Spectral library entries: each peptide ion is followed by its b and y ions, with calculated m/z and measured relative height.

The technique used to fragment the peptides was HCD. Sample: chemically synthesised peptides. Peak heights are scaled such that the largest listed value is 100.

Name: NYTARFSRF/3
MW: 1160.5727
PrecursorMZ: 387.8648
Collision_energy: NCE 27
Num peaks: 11
166.086 27 y1
278.114 2 b2
278.648 1 y4^2
322.187 1 y2
356.698 8 y5^2
377.188 4 b6^2
392.217 91 y6^2
409.219 5 y3
442.741 100 y7^2
524.272 40 y8^2
556.288 8 y4

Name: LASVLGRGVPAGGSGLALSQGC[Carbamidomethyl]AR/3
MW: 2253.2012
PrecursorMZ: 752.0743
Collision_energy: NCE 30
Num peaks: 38
175.119 10 y1
185.128 19 b2
246.156 6 y2
272.160 11 b3
339.653 4 y6^2
371.229 6 b4
396.195 6 y7^2
406.187 5 y3
427.266 3 b9^2
431.714 4 y8^2
463.208 36 y4
484.313 3 b5
568.333 4 b13^2
591.267 25 y5
611.849 5 b14^2
640.359 29 b15^2
678.299 100 y6
696.902 13 b16^2
701.349 17 y15^2
732.420 13 b17^2
791.383 75 y7
853.525 85 b9
862.420 78 y8
885.955 14 y19^2
942.497 15 y20^2
975.504 10 y9
1021.615 7 b11
1032.526 12 y10
1035.547 27 y22^2
1071.066 7 y23^2
1078.637 5 b12
1176.579 4 y12
1222.690 5 b14
1233.600 6 y13
1279.712 24 b15
1392.796 5 b16
1401.690 4 y15
1463.833 4 b17

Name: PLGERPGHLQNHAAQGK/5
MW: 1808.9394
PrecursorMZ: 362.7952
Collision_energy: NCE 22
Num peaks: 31
147.113 8 y1
204.134 24 y2
211.144 12 b2
237.637 19 y5^2
277.158 4 b5^2
282.152 23 b8^3
306.167 9 y6^2
322.842 16 y9^3
332.193 23 y3
354.195 14 b7^2
362.533 17 b10^3
368.528 5 y10^3
397.208 5 b4
400.548 14 b11^3
403.230 80 y4
419.886 10 y12^3
422.725 41 b8^2
427.217 14 y8^2
446.234 73 b12^3
469.913 17 b13^3
474.267 33 y5
479.267 4 b9^2
483.759 27 y9^2
493.592 21 b14^3
514.934 9 y14^3
533.941 100 y15^3
543.296 11 b10^2
552.289 4 y10^2
600.318 32 b11^2
611.326 6 y6
725.369 6 y7

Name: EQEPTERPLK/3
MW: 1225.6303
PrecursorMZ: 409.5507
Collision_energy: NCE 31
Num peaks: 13
147.113 27 y1
257.179 3 y4^2
258.108 5 b2
260.197 4 y2
321.700 4 y5^2
357.250 13 y3
372.224 21 y6^2
420.751 100 y7^2
485.272 2 y8^2
513.351 18 y4
642.393 31 y5
743.441 75 y6
840.494 14 y7

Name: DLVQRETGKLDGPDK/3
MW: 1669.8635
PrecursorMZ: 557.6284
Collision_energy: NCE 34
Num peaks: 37
147.113 48 y1
229.118 93 b2
262.140 12 y2
306.677 1 b5^2
322.666 2 y6^2
328.187 8 b3
359.193 17 y3
371.198 1 b6^2
386.714 6 y7^2
415.224 7 y8^2
416.214 95 y4
421.722 1 b7^2
450.233 1 b8^2
456.245 1 b4
465.748 11 y9^2
514.280 7 b9^2
531.241 31 y5
570.822 13 b10^2
608.320 15 y11^2
612.346 3 b5
628.336 15 b11^2
644.325 28 y6
656.846 3 b12^2
672.349 50 y12^2
705.373 4 b13^2
721.884 100 y13^2
741.389 8 b6
762.886 11 b14^2
772.420 5 y7
778.426 3 y14^2
829.441 6 y8
842.437 4 b7
899.458 7 b8
930.489 2 y9
1027.553 14 b9
1059.532 1 y10
1140.637 1 b10

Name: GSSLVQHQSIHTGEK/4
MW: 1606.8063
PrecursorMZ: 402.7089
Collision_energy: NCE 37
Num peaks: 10
145.061 19 b2
147.113 100 y1
167.092 13 y3^2
333.177 17 y3
434.225 33 y4
450.233 11 y8^2
518.762 11 y9^2
571.283 17 y5
771.400 30 y7
899.458 13 y8

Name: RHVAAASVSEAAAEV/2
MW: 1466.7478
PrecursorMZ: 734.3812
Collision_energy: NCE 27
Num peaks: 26
118.086 1 y1
247.129 7 y2
294.167 2 b2
318.166 6 y3
389.203 3 y4
393.236 4 b3
396.727 2 b8^2
440.243 5 b9^2
460.240 2 y5
464.273 3 b4
504.765 33 b10^2
535.310 4 b5
540.283 100 b11^2
575.802 99 b12^2
589.283 1 y6
606.347 8 b6
611.320 46 b13^2
675.842 45 b14^2
693.379 4 b7
792.448 15 b8
879.480 4 b9
1008.522 10 b10
1079.559 15 b11
1150.596 18 b12
1221.633 17 b13
1350.676 1 b14

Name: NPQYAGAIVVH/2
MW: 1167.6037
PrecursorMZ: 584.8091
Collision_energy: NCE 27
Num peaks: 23
156.077 70 y1
212.103 11 b2
255.145 32 y2
333.700 4 y7^2
340.162 36 b3
354.214 20 y3
415.232 2 y8^2
467.298 12 y4
479.261 7 y9^2
503.225 16 b4
527.788 100 y10^2
538.335 7 y5
574.262 9 b5
595.356 48 y6
631.283 2 b6
666.393 58 y7
702.321 6 b7
815.405 7 b8
829.457 58 y8
914.473 6 b9
957.515 10 y9
1013.541 4 b10
1054.568 1 y10

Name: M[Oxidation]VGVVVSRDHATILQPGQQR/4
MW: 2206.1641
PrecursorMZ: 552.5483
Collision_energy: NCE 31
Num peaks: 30
175.119 5 y1
247.111 6 b2
293.159 24 y5^2
303.178 2 y2
304.133 3 b3
357.188 1 y6^2
403.201 3 b4
423.552 4 b12^3
431.236 4 y3
455.241 1 y12^3
461.247 5 b13^3
488.258 10 y4
498.941 1 b14^3
502.269 2 b5
541.628 1 b15^3
548.782 7 b10^2
584.301 8 b11^2
585.310 100 y5
624.844 3 y11^2
634.824 26 b12^2
678.358 2 b19^3
682.357 15 y12^2
688.370 1 b7
691.366 14 b13^2
713.369 7 y6
747.909 8 b14^2
811.938 2 b15^2
826.453 3 y7
853.458 1 y15^2
1248.681 1 y11

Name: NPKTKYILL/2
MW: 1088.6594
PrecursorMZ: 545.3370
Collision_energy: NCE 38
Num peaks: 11
132.102 52 y1
212.103 15 b2
245.186 100 y2
340.198 22 b3
441.246 25 b4
488.315 17 y8^2
569.341 20 b5
732.404 42 b6
750.476 15 y6
845.488 43 b7
878.571 14 y7

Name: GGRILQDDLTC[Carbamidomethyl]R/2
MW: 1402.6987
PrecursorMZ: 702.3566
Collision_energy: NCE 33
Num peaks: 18
115.050 5 b2
175.119 71 y1
271.151 28 b3
313.193 17 b6^2
436.197 7 y3
497.319 7 b5
535.285 7 b10^2
549.281 90 y4
625.378 9 b6
664.308 69 y5
740.405 44 b7
779.335 22 y6
855.432 100 b8
907.394 37 y7
968.516 9 b9
1020.478 44 y8
1069.564 16 b10
1133.562 9 y9

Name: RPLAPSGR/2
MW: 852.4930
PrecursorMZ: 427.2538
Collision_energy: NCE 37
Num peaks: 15
175.119 41 y1
208.616 3 y4^2
232.140 6 y2
244.135 3 y5^2
254.161 5 b2
319.172 4 y3
349.203 12 y7^2
367.245 9 b3
416.225 39 y4
438.282 44 b4
487.262 43 y5
600.346 35 y6
622.367 8 b6
679.389 18 b7
697.399 100 y7

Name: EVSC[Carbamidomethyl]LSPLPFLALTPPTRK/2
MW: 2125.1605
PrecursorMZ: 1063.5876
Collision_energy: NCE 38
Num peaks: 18
147.113 2 y1
229.118 19 b2
316.150 7 b3
476.181 7 b4
501.314 7 y4
589.265 3 b5
598.367 100 y5
620.874 7 y11^2
699.415 29 y6
812.499 23 y7
883.536 32 y8
996.620 16 y9
1143.688 8 y10
1240.741 95 y11
1353.825 9 y12
1450.878 80 y13
1537.910 35 y14
1650.994 2 y15